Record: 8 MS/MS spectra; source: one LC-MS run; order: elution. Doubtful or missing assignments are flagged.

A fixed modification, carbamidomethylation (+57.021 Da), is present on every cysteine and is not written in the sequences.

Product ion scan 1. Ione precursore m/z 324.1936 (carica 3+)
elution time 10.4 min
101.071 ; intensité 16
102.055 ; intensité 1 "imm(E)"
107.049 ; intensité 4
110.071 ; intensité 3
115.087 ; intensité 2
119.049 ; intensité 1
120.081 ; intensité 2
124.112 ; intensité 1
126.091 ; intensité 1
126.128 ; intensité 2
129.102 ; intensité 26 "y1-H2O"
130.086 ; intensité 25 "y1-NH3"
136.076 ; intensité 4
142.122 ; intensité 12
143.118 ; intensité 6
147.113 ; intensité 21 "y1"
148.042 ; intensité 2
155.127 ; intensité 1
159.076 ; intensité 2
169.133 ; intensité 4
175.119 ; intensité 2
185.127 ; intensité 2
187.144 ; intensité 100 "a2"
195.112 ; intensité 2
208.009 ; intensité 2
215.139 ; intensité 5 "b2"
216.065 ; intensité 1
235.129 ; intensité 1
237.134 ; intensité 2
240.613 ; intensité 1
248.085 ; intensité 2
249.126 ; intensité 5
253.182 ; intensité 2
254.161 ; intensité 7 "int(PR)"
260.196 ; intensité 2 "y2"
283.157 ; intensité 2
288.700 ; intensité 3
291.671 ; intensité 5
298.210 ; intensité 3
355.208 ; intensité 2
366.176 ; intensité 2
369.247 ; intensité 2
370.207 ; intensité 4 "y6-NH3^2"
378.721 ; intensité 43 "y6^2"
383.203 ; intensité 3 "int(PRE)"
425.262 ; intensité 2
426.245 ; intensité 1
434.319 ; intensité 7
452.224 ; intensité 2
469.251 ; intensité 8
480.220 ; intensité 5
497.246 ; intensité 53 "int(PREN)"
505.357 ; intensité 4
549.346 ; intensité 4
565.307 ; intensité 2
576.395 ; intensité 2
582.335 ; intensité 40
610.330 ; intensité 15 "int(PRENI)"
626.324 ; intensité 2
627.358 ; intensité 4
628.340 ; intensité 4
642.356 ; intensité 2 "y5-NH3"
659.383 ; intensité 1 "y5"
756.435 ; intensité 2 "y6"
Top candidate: TIPRENIK (0.95)
Share of listed intensity explained: 61% | Measured neutral mass: 969.559 Da | Stretches of unproven order: T1-I2, R4-N6

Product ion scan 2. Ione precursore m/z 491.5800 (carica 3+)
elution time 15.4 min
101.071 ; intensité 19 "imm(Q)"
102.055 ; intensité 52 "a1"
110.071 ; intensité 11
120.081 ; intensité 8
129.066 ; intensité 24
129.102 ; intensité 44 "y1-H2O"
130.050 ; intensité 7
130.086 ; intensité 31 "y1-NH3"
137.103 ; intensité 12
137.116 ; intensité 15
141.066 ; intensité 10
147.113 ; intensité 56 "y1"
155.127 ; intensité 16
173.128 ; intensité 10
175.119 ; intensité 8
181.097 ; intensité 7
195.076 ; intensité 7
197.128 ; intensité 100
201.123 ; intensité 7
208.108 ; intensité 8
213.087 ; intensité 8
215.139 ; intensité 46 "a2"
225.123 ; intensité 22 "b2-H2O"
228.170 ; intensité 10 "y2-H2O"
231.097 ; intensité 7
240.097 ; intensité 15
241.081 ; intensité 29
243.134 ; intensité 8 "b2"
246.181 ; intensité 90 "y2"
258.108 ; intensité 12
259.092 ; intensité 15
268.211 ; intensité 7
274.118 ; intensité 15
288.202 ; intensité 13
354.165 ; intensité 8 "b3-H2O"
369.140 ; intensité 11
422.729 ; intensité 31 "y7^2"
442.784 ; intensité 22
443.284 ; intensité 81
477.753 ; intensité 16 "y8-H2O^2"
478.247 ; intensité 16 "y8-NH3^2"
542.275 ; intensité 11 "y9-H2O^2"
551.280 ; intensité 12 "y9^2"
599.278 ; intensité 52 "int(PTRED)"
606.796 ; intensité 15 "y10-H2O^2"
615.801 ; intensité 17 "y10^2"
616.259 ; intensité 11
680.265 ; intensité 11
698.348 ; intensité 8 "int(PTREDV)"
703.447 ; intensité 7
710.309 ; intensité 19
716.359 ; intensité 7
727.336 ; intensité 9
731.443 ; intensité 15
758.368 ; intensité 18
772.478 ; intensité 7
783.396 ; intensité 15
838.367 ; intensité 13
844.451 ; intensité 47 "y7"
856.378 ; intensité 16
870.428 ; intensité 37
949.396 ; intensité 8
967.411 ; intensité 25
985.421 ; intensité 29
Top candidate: ELEEQPTREDVK (0.90)
Share of listed intensity explained: 45% | Measured neutral mass: 1471.718 Da | Stretches of unproven order: E1-L2, E4-Q5, P6-D10

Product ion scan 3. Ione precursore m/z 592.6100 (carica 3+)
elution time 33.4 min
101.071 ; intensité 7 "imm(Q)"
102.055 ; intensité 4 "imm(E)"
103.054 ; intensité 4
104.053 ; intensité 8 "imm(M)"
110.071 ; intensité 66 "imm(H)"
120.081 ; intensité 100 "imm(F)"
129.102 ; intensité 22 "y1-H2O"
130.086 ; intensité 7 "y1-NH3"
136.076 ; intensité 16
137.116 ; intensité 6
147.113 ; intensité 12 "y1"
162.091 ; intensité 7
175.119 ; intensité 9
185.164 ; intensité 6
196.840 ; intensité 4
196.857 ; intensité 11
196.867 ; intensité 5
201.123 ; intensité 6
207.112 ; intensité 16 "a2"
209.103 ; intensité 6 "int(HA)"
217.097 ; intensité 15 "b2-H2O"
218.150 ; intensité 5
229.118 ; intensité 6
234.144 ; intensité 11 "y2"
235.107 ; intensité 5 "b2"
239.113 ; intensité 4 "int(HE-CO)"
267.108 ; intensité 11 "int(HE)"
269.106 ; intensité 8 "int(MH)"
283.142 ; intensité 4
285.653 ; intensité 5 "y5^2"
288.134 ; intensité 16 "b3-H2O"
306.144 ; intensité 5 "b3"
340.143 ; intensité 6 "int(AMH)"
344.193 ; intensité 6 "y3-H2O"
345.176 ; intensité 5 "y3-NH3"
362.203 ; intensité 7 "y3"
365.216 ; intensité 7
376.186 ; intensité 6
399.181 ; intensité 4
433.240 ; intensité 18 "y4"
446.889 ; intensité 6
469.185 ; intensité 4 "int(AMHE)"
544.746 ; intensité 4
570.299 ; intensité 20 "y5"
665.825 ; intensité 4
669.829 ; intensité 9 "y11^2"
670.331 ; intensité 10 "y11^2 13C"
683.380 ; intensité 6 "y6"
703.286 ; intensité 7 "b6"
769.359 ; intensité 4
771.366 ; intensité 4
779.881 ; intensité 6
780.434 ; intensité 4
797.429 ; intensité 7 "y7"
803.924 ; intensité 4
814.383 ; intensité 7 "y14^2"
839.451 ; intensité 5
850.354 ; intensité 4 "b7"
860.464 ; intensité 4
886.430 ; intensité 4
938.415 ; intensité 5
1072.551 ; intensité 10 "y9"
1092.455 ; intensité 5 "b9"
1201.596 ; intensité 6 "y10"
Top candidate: FSAMHEFQNLHAQSK via the M+1 peak (0.90)
Share of listed intensity explained: 74% | Measured neutral mass: 1774.808 Da (M+1 peak) | Stretches of unproven order: none

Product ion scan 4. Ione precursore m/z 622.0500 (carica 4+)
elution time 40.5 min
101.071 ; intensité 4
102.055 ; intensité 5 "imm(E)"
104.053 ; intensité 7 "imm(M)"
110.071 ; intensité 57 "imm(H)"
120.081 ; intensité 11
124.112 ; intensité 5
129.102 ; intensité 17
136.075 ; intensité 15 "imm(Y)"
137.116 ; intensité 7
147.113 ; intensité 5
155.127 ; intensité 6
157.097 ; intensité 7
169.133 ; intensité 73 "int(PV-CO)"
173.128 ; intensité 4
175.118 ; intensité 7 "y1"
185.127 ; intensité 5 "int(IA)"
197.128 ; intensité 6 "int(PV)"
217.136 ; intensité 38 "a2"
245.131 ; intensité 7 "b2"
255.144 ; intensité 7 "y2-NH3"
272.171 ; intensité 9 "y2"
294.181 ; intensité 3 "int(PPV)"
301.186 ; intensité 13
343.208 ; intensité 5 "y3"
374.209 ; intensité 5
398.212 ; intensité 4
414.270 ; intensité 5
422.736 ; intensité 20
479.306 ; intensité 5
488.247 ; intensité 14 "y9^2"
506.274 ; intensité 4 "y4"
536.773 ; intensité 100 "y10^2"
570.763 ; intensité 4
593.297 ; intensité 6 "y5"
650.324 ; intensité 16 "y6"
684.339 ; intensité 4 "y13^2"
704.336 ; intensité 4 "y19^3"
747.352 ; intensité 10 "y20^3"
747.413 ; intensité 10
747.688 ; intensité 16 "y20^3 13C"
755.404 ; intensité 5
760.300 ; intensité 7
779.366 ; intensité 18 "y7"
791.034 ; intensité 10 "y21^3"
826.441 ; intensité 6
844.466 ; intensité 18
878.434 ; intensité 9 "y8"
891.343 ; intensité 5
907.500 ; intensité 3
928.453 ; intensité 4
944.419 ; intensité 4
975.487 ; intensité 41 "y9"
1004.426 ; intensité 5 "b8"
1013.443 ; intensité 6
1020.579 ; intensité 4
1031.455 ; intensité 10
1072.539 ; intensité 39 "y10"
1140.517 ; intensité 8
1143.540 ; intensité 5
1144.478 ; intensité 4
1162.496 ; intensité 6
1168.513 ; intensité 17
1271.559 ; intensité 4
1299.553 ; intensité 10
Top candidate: LMENMRNDIASHPPVEGSYAPR via the M+1 peak (0.90)
Share of listed intensity explained: 68% | Measured neutral mass: 2484.171 Da (M+1 peak) | Stretches of unproven order: N4-D8, A10-H12

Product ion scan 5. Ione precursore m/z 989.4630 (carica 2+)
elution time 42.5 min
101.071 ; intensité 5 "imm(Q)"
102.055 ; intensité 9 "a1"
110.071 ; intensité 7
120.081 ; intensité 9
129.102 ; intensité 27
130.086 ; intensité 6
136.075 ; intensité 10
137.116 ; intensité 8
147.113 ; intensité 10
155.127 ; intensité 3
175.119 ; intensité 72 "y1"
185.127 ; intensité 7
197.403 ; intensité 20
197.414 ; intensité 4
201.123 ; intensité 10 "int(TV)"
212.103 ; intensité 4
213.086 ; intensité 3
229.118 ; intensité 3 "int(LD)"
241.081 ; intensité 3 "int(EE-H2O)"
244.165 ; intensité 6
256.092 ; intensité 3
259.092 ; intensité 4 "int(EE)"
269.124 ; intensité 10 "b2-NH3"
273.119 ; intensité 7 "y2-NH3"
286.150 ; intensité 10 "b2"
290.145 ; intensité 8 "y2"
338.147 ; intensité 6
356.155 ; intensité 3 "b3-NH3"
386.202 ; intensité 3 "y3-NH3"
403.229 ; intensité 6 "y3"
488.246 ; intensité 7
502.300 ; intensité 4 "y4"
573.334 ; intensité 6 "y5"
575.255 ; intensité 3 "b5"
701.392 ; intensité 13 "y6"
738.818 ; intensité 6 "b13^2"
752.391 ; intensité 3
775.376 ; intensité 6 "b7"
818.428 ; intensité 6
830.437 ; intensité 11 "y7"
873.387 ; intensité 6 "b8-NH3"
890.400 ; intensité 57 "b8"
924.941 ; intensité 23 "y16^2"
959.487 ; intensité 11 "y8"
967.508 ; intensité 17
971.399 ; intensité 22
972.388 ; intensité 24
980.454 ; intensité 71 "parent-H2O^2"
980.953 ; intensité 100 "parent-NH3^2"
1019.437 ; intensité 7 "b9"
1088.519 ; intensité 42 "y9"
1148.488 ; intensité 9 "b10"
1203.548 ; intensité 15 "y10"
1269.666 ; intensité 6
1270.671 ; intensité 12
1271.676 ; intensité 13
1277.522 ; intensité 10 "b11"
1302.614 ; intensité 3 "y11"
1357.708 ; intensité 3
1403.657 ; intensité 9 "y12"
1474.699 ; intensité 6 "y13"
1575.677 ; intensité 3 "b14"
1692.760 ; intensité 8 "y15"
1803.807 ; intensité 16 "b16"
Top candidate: ERSMATVDEEEQAVLDR (0.99)
Share of listed intensity explained: 71% | Measured neutral mass: 1976.911 Da | Stretches of unproven order: S3-M4

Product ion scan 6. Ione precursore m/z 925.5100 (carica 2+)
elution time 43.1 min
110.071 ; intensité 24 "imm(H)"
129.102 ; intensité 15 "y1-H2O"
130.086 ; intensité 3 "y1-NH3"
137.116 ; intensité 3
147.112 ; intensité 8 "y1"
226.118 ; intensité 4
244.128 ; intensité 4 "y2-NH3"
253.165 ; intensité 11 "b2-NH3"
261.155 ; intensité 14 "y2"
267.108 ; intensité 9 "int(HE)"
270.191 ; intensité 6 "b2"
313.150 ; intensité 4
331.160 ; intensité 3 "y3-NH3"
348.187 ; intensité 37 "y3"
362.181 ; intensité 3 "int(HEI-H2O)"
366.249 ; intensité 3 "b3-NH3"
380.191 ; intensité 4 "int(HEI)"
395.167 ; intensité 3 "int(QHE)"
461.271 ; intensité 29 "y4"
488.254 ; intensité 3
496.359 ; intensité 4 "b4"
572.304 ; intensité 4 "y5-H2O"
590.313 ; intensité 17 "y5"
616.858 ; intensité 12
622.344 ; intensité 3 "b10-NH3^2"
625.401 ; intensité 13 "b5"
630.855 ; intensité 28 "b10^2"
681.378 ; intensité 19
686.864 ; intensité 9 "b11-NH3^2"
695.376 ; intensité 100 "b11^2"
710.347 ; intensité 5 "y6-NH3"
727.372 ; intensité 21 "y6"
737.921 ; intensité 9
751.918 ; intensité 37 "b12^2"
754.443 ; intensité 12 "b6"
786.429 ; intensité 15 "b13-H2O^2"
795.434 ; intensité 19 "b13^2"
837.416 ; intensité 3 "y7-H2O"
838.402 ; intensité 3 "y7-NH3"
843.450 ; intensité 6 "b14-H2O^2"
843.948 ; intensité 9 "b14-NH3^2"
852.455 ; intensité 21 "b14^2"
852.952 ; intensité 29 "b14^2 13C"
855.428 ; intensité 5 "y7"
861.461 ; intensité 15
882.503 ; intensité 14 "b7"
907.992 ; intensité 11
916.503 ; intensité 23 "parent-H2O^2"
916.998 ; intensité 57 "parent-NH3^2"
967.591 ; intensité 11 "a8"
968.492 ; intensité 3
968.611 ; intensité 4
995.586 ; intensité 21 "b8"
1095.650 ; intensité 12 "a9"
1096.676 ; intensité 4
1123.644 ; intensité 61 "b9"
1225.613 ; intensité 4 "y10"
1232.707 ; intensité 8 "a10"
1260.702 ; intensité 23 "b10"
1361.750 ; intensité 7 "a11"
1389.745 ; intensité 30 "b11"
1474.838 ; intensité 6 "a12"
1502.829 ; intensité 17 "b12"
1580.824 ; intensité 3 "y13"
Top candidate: IRLLEEQLQHEISNK (0.99)
Share of listed intensity explained: 90% | Measured neutral mass: 1849.005 Da | Stretches of unproven order: I1-R2

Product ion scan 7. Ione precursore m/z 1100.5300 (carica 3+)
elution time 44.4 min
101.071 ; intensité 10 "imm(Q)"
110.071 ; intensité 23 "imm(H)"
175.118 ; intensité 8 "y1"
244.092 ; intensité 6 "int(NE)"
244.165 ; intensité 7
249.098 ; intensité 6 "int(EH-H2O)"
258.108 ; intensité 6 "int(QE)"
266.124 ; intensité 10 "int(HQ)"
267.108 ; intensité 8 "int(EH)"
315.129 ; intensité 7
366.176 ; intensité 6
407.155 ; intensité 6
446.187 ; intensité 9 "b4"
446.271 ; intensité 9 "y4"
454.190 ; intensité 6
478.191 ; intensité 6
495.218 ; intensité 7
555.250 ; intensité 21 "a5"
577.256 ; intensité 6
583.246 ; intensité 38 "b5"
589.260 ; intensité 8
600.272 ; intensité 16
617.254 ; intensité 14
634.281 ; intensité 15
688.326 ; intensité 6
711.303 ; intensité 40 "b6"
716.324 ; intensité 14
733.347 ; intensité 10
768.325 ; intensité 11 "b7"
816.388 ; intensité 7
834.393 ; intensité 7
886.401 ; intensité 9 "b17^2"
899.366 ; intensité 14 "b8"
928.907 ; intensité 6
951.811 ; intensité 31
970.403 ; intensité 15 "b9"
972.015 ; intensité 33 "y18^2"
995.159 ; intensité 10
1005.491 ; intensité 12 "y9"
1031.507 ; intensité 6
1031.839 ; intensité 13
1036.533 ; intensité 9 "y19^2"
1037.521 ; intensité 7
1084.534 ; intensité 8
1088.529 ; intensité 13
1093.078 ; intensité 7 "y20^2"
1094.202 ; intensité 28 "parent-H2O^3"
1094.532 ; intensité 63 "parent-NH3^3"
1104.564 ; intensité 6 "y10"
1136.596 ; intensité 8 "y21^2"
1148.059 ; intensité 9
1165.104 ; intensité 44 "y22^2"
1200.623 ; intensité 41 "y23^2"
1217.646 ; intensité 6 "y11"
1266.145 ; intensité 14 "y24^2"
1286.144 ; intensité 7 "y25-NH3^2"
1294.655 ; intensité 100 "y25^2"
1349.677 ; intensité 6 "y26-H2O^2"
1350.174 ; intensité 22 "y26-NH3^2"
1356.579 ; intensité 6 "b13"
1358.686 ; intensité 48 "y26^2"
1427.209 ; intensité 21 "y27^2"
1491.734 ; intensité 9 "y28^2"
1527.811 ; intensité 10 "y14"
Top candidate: STQEHQGMAGSLEGTTRPNVLVSQTNELASR via the M+1 peak (0.90)
Share of listed intensity explained: 75% | Measured neutral mass: 3298.568 Da (M+1 peak) | Stretches of unproven order: S1-Q3, G14-R17, P18-V20, S23-E27, L28-S30

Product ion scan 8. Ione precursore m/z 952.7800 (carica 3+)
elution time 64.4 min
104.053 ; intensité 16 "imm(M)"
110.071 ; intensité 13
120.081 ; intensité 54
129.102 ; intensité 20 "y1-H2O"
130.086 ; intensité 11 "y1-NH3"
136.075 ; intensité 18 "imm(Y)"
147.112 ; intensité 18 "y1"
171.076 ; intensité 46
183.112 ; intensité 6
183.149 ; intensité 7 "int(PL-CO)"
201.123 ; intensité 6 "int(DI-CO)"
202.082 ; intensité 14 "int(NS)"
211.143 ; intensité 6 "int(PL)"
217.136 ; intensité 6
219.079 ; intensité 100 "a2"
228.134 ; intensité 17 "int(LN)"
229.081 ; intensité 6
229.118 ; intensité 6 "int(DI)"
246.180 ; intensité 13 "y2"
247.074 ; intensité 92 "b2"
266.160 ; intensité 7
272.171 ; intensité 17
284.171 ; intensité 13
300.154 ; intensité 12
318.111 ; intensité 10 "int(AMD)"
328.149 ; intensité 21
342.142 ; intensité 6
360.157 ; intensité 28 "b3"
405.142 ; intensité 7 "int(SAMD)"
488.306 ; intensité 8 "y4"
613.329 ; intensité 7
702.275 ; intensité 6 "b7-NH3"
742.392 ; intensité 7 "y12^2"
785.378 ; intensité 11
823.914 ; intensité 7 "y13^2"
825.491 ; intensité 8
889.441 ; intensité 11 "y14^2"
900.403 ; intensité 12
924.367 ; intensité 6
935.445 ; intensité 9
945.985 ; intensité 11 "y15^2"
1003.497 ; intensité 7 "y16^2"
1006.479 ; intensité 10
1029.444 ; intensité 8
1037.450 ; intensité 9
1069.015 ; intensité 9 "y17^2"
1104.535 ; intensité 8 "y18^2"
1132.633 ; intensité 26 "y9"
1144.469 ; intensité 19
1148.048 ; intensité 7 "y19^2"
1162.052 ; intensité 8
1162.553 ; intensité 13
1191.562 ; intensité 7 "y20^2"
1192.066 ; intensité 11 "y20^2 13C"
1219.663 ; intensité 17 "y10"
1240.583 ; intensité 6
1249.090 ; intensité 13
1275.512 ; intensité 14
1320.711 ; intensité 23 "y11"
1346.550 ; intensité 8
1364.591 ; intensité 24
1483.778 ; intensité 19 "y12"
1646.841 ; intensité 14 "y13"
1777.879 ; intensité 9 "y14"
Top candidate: DMLNSSAMDIMYYTSPLYRDELVK via the M+1 peak (0.70); DMLN[+0.9840]SSAMDIMYYTSPLYRDELVK (0.20)
A deamidated peptide is hard to tell from a heavier isotope of the unmodified one.
Measured neutral mass: 2855.318 Da (M+1 peak)

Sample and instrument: The sample was taken from Homo sapiens. Conditions of this sample: strain: HEK293; material: cells; extract: total proteome; method: SILAC labelling; fraction: 05. The protein sample was treated with trypsin for digestion. MS/MS fragmentation: HCD.